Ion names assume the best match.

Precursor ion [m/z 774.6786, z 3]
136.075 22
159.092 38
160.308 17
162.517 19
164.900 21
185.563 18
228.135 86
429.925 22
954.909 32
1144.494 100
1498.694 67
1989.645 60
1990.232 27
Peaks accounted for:
* 1144.494 = y10
* 1498.694 = y14
* 954.909 = y17(2+)
* 228.135 = b2
* 136.075 = Imm-Y
* 159.092 = Imm-W
Leading candidate: INWYSC[+57.0215]GPTVYDASHMGHAR (0.60); or anything else (0.40)

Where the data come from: Species in the dataset: Spodoptera frugiperda and Trichoplusia ni. Sample details: strain: High Five; material: cells; extract: tryptic peptides, high pH reversed-phase prefractionated; method: MaxQuant Andromeda peak list, HCD FTMS. Digestion of the proteins employed trypsin. Peaks come from MaxQuant's processed lists, in which most multiply charged fragments are given as 1+.